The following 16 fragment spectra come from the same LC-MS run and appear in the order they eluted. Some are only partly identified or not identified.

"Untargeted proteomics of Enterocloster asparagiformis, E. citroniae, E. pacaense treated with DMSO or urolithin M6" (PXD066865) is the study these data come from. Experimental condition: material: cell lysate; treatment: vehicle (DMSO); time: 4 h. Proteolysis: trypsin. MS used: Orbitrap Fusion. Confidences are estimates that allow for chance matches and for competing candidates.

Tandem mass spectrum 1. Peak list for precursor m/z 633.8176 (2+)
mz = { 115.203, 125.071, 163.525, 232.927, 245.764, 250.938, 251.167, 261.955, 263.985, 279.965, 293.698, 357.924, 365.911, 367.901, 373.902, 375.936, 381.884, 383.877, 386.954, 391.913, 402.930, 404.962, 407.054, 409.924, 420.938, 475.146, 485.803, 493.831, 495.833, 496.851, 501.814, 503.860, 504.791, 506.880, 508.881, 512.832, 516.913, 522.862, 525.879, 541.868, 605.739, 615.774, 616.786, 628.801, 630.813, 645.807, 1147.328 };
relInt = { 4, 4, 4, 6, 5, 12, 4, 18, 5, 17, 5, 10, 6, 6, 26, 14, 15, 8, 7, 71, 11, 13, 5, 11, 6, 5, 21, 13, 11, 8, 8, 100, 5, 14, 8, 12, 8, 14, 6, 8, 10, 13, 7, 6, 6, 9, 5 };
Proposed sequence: none found

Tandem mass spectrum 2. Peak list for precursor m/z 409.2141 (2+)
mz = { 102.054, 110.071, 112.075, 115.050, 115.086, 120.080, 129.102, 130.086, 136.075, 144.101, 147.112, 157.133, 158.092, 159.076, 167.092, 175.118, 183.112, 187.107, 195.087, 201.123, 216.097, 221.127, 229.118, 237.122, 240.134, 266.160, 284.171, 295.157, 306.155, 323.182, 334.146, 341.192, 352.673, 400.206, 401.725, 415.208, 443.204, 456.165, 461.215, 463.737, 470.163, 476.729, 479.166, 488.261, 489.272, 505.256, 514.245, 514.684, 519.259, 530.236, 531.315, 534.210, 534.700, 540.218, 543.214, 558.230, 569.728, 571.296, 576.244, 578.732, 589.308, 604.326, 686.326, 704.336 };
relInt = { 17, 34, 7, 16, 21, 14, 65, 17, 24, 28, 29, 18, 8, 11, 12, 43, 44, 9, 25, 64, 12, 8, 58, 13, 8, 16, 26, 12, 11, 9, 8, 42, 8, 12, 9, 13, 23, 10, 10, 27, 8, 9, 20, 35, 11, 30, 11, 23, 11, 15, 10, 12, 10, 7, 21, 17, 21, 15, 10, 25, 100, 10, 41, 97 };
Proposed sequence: LDTFGHK
Match confidence: very strong
Alternatives: none close
Modified residues: none
Bonds covered: 6 of 6
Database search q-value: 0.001
Marked peaks:
| m/z | ion |
|---|---|
| 110.071 | imm. H |
| 120.080 | imm. F |
| 129.102 | y1-H2O |
| 130.086 | y1-NH3 |
| 147.112 | y1 |
| 167.092 | int(GH-CO) |
| 195.087 | int(GH) |
| 201.123 | a2 |
| 229.118 | b2 |
| 266.160 | y2-H2O |
| 284.171 | y2 |
| 295.157 | y5^2 |
| 323.182 | y3-H2O |
| 341.192 | y3 |
| 352.673 | y6^2 |
| 400.206 | precursor-H2O^2 |
| 443.204 | int(TFGH) |
| 488.261 | y4 |
| 571.296 | y5-H2O |
| 589.308 | y5 |
| 686.326 | y6-H2O |
| 704.336 | y6 |

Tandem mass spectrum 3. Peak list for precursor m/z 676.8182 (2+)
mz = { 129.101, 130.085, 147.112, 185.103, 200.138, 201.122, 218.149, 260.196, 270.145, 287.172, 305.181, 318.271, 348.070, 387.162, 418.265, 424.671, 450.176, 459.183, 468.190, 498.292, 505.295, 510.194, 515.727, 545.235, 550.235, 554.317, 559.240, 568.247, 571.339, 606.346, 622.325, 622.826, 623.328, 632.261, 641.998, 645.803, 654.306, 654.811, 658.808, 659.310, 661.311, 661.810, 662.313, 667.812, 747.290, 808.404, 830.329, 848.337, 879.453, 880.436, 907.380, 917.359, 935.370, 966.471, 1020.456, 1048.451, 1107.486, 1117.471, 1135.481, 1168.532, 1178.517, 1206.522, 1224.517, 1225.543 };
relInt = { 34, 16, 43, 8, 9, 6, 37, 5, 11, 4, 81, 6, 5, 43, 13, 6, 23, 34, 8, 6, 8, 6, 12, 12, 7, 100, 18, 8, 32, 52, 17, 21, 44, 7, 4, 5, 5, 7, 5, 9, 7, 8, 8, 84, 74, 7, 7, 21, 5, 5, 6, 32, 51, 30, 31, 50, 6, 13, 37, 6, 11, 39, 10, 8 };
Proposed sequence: no peptide assigned

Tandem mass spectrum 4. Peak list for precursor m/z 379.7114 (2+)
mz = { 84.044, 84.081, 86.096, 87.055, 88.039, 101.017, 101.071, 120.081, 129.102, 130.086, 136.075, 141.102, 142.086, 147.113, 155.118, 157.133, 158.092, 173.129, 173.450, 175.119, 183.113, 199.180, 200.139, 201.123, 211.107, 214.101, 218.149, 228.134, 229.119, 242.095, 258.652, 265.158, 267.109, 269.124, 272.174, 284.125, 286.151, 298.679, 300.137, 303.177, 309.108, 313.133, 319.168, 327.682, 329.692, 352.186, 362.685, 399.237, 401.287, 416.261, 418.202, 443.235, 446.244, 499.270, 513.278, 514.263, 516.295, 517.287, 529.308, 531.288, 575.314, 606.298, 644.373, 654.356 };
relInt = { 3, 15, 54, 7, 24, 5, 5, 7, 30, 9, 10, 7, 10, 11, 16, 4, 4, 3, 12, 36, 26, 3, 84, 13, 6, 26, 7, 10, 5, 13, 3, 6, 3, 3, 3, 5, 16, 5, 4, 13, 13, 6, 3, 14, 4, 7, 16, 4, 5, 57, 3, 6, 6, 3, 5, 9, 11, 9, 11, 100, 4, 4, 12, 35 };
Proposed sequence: no reliable match

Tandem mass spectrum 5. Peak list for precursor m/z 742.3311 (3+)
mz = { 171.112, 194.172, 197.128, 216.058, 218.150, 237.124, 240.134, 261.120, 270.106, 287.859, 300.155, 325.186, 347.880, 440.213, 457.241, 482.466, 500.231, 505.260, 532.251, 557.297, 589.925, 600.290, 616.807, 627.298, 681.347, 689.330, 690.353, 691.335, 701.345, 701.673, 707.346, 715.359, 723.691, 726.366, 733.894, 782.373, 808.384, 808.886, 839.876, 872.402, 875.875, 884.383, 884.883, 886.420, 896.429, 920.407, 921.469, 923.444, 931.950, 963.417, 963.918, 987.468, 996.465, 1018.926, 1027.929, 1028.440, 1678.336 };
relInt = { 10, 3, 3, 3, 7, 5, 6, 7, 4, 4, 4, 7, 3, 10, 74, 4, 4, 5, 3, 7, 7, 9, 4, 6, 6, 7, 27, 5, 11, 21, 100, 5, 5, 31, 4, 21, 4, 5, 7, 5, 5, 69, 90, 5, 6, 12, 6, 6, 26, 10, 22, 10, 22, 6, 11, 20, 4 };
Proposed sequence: AVESAPC[+58.0055]EGGSAGRDGVYGGEAK
Match confidence: weak
Alternatives: none close
Marked peaks:
| m/z | ion |
|---|---|
| 171.112 | b2 |
| 218.150 | y2 |
| 300.155 | b3 |
| 440.213 | b5-H2O |
| 875.875 | y18-NH3^2 |
| 884.383 | y18^2 |
| 884.883 | y18^2 13C |
| 963.417 | y20^2 |
| 963.918 | y20^2 13C |
| 1018.926 | y21-H2O^2 |
| 1027.929 | y21^2 |
| 1028.440 | y21^2 13C |

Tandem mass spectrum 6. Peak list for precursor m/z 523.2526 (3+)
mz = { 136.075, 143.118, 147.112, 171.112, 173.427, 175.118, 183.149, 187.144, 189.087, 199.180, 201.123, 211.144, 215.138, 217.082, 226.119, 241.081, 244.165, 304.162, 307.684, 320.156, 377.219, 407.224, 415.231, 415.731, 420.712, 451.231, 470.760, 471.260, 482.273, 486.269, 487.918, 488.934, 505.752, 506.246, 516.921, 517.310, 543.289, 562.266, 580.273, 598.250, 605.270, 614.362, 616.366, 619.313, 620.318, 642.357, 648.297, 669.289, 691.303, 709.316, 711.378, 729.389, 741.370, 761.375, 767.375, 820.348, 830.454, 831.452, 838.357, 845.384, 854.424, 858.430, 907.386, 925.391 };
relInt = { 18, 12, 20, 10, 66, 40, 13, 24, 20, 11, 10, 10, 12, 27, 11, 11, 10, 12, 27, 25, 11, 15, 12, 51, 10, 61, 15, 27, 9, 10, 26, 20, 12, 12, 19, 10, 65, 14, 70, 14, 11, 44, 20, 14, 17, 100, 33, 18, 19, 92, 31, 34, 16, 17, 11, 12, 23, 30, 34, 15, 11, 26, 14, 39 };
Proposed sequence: no confident match

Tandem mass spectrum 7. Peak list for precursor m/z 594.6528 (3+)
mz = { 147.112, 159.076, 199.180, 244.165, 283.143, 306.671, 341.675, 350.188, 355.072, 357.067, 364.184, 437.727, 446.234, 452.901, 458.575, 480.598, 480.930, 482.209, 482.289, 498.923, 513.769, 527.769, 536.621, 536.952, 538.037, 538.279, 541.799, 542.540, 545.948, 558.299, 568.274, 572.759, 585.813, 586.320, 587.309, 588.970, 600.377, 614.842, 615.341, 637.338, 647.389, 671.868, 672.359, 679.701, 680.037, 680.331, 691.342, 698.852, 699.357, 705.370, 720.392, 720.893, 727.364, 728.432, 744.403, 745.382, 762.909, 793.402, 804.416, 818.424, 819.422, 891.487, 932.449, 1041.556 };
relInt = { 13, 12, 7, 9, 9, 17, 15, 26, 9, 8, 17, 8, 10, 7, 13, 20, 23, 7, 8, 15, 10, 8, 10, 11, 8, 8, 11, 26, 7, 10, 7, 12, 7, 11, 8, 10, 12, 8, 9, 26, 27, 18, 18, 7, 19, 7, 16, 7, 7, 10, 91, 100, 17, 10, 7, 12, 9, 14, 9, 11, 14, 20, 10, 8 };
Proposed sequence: no confident match

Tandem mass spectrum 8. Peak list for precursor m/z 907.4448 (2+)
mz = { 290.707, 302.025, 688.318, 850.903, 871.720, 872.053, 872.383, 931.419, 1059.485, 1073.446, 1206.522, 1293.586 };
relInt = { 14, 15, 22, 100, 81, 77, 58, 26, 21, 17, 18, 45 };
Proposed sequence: IPGGPVSFQDQAEAGGAGR
Match confidence: weak
Alternatives: none close
Marked peaks:
| m/z | ion |
|---|---|
| 688.318 | y14-NH3^2 |
| 850.903 | y18^2 |
| 931.419 | y10 |
| 1059.485 | y11 |
| 1293.586 | y13 |

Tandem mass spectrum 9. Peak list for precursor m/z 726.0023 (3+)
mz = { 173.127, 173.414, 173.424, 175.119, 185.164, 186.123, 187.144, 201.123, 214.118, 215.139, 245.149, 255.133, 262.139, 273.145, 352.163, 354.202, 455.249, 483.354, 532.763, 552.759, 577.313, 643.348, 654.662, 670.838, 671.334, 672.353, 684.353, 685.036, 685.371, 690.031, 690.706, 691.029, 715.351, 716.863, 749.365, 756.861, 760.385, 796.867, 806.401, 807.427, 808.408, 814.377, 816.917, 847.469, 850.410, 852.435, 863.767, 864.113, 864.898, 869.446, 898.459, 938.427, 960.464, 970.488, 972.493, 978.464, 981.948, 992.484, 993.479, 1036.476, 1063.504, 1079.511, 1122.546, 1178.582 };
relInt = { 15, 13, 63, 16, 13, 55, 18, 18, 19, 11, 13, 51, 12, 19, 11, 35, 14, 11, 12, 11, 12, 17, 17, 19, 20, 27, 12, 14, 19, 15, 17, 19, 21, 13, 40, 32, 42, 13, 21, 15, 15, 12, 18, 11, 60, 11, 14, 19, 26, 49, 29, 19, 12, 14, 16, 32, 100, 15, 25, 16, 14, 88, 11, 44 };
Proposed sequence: NVSFTDGDYREPIENTYR
Match confidence: strong
Alternatives: none close
Modified residues: none
Bonds covered: 7 of 17
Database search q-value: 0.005
Source protein: Phosphoribosylformylglycinamidine synthase (ABID13_000083, A0AA41K4U2)
Marked peaks:
| m/z | ion |
|---|---|
| 175.119 | y1 |
| 186.123 | a2 |
| 214.118 | b2 |
| 670.838 | y10^2 |
| 671.334 | y10^2 13C |
| 756.861 | y12^2 |
| 814.377 | y13^2 |
| 864.898 | y14^2 |
| 938.427 | y15^2 |
| 981.948 | y16^2 |

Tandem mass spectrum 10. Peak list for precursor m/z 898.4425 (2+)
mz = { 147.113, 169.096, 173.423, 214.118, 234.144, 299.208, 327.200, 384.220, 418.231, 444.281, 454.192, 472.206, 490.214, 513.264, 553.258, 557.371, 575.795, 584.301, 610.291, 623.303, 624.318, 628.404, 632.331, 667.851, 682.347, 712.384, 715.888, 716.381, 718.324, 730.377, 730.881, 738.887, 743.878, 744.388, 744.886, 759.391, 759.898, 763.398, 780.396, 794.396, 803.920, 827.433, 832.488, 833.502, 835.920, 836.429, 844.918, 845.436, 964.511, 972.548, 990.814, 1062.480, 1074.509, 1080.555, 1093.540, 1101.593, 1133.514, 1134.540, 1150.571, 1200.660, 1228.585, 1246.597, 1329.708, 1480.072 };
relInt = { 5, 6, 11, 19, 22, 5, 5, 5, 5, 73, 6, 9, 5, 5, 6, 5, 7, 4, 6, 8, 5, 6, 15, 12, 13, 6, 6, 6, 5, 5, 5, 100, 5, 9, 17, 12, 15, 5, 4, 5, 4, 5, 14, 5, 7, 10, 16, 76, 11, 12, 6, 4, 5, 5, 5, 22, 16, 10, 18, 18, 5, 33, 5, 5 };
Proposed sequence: unidentified

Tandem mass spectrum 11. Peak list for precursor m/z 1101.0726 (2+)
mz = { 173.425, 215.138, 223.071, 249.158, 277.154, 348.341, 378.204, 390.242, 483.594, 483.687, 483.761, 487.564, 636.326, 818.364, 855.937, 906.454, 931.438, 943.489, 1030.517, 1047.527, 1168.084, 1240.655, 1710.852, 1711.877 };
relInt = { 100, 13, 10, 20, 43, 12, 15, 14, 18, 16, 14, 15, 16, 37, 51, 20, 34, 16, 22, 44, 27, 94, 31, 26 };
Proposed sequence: LYITPSGTQPIVLGDDGQQAK
Match confidence: strong
Alternatives: none close
Modified residues: none
Bonds covered: 7 of 20
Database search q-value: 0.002
Source protein: Uncharacterized protein (WMQ36_14720, A0ABV1D921)
Marked peaks:
| m/z | ion |
|---|---|
| 215.138 | int(IT) |
| 249.158 | a2 |
| 277.154 | b2 |
| 378.204 | int(YIT) |
| 390.242 | b3 |
| 818.364 | y8 |
| 855.937 | y17^2 |
| 906.454 | y18^2 |
| 931.438 | y9 |
| 943.489 | b9-H2O |
| 1030.517 | y10 |
| 1240.655 | y12 |
| 1710.852 | y17 |

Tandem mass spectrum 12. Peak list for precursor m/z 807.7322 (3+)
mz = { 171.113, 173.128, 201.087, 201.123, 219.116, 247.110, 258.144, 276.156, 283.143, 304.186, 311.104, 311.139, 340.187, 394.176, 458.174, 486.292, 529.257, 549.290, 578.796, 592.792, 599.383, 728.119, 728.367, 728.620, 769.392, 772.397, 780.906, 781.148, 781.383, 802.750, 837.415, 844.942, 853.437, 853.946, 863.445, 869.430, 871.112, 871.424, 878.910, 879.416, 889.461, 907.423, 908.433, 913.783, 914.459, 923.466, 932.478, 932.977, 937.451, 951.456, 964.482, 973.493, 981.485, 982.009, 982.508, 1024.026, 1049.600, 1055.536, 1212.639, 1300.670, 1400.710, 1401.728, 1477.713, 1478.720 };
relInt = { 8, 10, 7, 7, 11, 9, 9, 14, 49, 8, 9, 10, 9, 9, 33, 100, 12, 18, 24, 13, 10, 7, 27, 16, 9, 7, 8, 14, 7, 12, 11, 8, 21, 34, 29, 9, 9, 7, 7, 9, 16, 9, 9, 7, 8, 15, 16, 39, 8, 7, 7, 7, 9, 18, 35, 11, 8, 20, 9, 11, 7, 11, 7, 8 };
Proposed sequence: none found

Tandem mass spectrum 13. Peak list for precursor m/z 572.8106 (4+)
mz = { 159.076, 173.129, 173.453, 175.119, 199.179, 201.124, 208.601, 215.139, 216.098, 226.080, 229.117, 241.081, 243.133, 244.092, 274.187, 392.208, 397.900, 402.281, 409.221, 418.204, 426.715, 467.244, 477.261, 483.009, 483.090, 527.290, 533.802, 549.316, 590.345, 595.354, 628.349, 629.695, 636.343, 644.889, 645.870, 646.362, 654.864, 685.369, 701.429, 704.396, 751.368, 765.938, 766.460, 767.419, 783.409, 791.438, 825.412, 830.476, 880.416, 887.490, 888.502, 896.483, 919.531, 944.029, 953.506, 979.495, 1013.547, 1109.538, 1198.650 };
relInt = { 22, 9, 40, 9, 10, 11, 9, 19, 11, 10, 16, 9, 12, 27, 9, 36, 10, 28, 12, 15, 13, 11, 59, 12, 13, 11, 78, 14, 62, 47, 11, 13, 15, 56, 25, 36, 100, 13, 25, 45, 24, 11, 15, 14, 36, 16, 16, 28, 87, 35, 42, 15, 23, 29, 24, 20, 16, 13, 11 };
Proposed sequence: SANELNEELVAAKKELFNLR
Match confidence: very strong
Alternatives: none close
Modified residues: none
Bonds covered: 11 of 19
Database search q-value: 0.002
Source protein: Large ribosomal subunit protein uL29 (rpmC, A0A3E2V8C9)
Marked peaks:
| m/z | ion |
|---|---|
| 159.076 | b2 |
| 175.119 | y1 |
| 549.316 | y4 |
| 595.354 | y10^2 |
| 629.695 | y16^3 |
| 644.889 | y11^2 |
| 701.429 | y12^2 |
| 791.438 | y6 |
| 830.476 | y14^2 |
| 887.490 | y15^2 |
| 919.531 | y7 |
| 944.029 | y16^2 |
Probably co-isolated: GTLHLNDEVEIIGIHEDVRK (4+), giving y3 402.281, b4 409.221, b6 636.343, b7 751.368, y6 783.409, b8 880.416, y8 953.506

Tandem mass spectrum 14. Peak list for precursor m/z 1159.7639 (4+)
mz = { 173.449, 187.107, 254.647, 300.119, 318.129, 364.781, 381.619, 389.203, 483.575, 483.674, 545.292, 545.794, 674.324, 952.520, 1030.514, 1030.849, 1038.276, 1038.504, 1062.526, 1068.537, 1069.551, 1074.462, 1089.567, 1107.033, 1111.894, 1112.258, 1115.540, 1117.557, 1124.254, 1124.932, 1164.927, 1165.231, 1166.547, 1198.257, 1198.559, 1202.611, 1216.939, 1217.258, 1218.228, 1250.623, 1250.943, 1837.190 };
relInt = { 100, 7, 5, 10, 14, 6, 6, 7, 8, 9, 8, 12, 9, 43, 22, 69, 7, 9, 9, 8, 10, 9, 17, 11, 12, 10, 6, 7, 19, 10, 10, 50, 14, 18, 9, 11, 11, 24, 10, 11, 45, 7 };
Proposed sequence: no confident match

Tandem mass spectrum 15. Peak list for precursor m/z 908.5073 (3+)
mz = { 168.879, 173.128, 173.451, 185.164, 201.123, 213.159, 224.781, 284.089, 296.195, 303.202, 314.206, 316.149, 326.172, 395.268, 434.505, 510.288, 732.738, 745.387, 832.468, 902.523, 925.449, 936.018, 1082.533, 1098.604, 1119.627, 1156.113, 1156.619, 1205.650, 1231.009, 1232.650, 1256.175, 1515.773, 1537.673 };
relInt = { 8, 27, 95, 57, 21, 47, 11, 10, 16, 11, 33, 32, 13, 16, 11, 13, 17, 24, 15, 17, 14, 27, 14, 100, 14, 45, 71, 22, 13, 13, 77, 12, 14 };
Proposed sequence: IVTVDPLDLELAVNTVKEVSGLDGVK
Match confidence: weak
Alternatives: none close
Marked peaks:
| m/z | ion |
|---|---|
| 173.128 | int(VT-CO) |
| 185.164 | a2 |
| 201.123 | int(VT) |
| 213.159 | b2 |
| 296.195 | b3-H2O |
| 303.202 | y3 |
| 314.206 | b3 |
| 316.149 | int(TVD) |
| 326.172 | int(DPL) |
| 510.288 | b5-H2O |
| 936.018 | y18^2 |
| 1098.604 | y21^2 |
| 1156.113 | y22^2 |
| 1156.619 | y22^2 13C |
| 1205.650 | y23^2 |
| 1256.175 | y24^2 |

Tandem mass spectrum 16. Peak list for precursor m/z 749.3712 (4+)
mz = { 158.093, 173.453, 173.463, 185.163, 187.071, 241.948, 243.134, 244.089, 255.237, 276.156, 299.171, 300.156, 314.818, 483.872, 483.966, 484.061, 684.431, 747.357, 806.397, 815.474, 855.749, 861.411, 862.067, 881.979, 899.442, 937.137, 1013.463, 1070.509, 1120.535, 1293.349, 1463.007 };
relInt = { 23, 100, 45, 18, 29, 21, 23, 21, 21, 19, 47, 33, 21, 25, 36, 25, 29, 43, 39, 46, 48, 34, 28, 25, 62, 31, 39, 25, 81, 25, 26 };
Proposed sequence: no reliable match